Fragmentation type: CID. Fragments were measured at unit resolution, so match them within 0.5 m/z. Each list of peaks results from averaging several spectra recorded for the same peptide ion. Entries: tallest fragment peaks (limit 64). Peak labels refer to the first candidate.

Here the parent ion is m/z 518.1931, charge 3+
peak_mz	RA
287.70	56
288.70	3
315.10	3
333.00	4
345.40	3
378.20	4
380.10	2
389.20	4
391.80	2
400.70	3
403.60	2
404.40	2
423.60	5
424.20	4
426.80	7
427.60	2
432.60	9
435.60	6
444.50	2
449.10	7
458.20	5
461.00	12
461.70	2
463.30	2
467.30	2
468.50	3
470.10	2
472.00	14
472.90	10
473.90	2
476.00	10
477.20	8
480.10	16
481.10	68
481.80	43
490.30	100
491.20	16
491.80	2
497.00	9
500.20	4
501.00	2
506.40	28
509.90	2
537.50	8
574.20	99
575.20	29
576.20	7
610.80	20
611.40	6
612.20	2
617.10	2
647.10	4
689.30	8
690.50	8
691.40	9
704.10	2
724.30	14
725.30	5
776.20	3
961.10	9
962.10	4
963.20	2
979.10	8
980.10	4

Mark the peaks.
477.20 (y4), 574.20 (y5), 287.70 (y5^2), 689.30 (y6), 610.80 (y10^2), 461.00 (y11^3), 333.00 (b3), 480.10 (b4), 617.10 (b5), 432.60 (b7^2), 490.30 (b8^2), 481.10 (b8-18^2), 575.20 (y5 iso1)

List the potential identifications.
1. DGC[Carbamidomethyl]M[Oxidation]HC[Carbamidomethyl]SDPGC[Carbamidomethyl]LK, probability 0.99

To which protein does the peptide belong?
Formate dehydrogenase-O iron-sulfur subunit (fdoH, P0AAJ5), residues 98 to 110.

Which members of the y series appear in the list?
y4, y5, y6, y10 and y11.